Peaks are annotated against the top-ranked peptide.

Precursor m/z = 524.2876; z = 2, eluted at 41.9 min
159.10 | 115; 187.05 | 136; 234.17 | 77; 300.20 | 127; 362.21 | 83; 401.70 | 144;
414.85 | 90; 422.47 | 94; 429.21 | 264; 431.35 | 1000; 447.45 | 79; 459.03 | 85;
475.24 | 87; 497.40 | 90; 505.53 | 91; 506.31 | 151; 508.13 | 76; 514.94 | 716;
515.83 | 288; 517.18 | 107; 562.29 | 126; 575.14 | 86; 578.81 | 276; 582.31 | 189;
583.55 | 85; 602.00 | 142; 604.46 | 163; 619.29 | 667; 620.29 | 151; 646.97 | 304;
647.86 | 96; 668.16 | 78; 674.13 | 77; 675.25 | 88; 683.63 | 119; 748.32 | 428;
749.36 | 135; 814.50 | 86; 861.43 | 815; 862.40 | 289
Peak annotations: 234.17 y2 +SK, 362.21 y3 +Q, 475.24 y4 +I, 562.29 y5 +S, 619.29 y6 +G, 748.32 y7 +E, 861.43 y8 +L, 431.35 y8++, 187.05 b2 +SV, 300.20 b3 +L, 429.21 b4 +E, 814.50 b8, 159.10 a2, 514.94 p-H2O++, 620.29 y6 isotope, 749.36 y7 isotope, 862.40 y8 isotope
Proposed peptide: SVLEGSIQSK
Estimated confidence: 99%
Not ruled out: none close
Modified residues: none; Precursor mass error: -0.1 ppm; Observed mass: 1046.561 Da

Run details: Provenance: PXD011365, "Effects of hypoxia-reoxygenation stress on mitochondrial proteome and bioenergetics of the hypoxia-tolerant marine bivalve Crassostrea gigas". Taxonomy: Magallana gigas. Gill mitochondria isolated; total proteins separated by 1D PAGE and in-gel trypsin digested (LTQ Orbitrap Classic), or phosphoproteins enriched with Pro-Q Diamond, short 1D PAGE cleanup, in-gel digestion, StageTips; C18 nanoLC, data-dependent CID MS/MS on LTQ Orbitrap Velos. Conditions of this sample: material: gill mitochondria; extract: phosphoprotein-enriched mitochondrial proteins. Cleaved with trypsin. The peptide ions were fragmented by CID. Fragment tolerance: 0.5 m/z.